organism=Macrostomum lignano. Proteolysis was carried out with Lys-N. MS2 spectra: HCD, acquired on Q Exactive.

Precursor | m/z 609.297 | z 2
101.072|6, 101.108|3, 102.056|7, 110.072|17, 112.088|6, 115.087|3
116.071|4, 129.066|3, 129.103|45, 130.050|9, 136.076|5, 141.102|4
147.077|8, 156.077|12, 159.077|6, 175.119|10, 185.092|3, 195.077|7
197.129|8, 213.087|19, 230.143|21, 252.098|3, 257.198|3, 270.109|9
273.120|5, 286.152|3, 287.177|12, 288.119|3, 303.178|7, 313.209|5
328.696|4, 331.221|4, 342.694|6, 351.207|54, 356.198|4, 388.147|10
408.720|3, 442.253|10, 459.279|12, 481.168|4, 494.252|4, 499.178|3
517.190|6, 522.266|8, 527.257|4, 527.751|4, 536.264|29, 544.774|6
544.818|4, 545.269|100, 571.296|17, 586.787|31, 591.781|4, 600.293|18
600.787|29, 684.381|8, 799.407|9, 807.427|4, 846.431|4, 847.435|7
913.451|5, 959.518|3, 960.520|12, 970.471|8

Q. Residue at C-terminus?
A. Residue: glutamine (Q).

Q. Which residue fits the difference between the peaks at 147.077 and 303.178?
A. A gap of 156.101 fits arginine (R), residue mass 156.101.

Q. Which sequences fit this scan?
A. [Acetyl]-STGNDIERRQ
Confidence: near certain

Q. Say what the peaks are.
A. {"y5++": 351.207, "parent-NH3++": 600.787, "b9++": 536.264, "b2-H2O": 213.087, "parent-H2O++": 600.293, "y4-NH3": 571.296, "y3": 459.279, "TGND internal": 388.147, "y3-NH3": 442.253, "b3-H2O": 270.109, "y6-NH3": 799.407, "b1": 130.050, "y8-NH3": 970.471, "y5-NH3": 684.381, "y1": 147.077, "y2": 303.178, "a1": 102.056, "y5-NH3++": 342.694, "b5": 517.190, "imm. R-NH3": 112.088, "y9++": 544.774, "TG internal": 159.077, "imm. Q": 101.072, "RR internal": 313.209, "y7-NH3": 913.451, "TGN internal": 273.120, "y8++": 494.252, "b9-H2O++": 527.257, "b9-NH3++": 527.751, "y2-NH3": 286.152, "b3": 288.119, "b5-H2O": 499.178, "y1-H2O": 129.066, "y6++": 408.720}

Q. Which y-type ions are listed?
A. y1, y2, y3, y5, y6, y8 and y9.

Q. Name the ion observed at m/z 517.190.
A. The ion observed at m/z 517.190 is b5. It represents the first 5 residues (STGND), charge 1+.